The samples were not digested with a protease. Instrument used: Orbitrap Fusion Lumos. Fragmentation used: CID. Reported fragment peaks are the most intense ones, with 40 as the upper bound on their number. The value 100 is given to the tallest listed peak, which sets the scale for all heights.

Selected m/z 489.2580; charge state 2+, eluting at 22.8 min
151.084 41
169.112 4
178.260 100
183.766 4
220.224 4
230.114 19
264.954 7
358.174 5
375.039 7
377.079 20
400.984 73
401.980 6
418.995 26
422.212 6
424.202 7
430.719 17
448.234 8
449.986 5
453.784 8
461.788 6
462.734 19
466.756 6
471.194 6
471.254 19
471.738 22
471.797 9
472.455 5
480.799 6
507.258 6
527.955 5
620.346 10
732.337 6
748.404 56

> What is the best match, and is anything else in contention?
TQQIM(ox)NKV
Confidence: very high, 99%
Alternative assignments: none found

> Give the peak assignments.
ion	m/z
b2	230.114
b3	358.174
b7-NH3++	422.212
b7++	430.719
b4	471.254
y4	507.258
y5	620.346
b6	732.337
y6	748.404

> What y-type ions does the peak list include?
y4, y5 and y6.

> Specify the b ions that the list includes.
b2, b3, b4, b6 and b7.